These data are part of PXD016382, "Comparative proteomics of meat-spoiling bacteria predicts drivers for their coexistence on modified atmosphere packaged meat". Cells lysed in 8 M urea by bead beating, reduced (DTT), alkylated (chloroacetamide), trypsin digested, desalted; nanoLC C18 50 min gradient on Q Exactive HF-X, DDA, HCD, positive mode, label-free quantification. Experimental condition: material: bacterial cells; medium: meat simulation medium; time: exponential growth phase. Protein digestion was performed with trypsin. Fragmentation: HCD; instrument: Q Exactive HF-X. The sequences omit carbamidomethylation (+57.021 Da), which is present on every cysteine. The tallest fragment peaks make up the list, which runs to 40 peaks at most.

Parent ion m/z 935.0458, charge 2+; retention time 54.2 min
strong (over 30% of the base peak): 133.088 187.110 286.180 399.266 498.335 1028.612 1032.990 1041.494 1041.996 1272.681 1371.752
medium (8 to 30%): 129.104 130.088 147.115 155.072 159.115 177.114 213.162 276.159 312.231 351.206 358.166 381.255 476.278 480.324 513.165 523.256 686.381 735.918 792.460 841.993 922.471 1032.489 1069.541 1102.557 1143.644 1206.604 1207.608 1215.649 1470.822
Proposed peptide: SVVLVVEDPKDVISLEK
Chance of being right: 0.99
Formula: C84H145N19O28
Monoisotopic mass: 1868.0506 Da
Precursor error: +14.1 ppm
Cleavages seen: 10 of 16
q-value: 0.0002
Species: Carnobacterium maltaromaticum
Neutral mass: 1868.077 Da
Peak labels: y1-H2O (129.10); y1-NH3 (130.09); y1 (147.12); a2 (159.12); b2 (187.11); VL internal (213.16); y2 (276.16); b3 (286.18); VVL internal (312.23); b4-H2O (381.26); b4 (399.27); y4 (476.28); b5-H2O (480.32); b5 (498.34); y12²⁺ (686.38); y13²⁺ (735.92); y14²⁺ (792.46); y15²⁺ (841.99); y9 (1028.61); y10 (1143.64); y11 (1272.68); y12 (1371.75); y13 (1470.82)